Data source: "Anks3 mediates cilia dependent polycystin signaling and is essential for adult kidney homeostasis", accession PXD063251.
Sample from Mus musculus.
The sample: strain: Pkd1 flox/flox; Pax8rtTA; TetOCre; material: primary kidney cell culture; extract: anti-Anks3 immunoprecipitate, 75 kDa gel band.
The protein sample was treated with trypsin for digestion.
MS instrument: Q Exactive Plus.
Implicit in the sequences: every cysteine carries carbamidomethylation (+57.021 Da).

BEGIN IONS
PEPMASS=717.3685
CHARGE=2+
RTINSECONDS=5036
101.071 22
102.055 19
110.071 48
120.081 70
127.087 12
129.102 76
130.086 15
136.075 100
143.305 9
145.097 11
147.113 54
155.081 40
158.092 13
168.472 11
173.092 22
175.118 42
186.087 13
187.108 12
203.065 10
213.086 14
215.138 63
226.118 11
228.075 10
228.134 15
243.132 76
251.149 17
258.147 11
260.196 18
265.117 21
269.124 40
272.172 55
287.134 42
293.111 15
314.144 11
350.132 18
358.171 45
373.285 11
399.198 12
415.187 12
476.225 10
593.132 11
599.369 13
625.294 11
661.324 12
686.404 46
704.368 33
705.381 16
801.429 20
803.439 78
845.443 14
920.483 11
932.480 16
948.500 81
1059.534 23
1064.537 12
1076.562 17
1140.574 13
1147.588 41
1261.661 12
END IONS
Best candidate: ATNAQFDSPEILK
Conf.: 99%
Next best: none found
Molecular formula: C63H100N16O22; Explained intensity: 48%; Bonds covered: 10 of 12; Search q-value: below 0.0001
Interpreted peaks: {"948.500": "y8", "129.102": "y1-H2O", "120.081": "imm. F", "147.113": "y1", "686.404": "y6", "358.171": "b4", "287.134": "b3", "1147.588": "y10", "269.124": "b3-H2O", "155.081": "b2-H2O", "1059.534": "y9-NH3", "101.071": "imm. Q", "173.092": "b2", "801.429": "y7", "102.055": "imm. E", "350.132": "internal FDS", "260.196": "y2", "1076.562": "y9", "130.086": "y1-NH3", "599.369": "y5", "1261.661": "y11", "373.285": "y3", "314.144": "internal NAQ", "145.097": "a2"}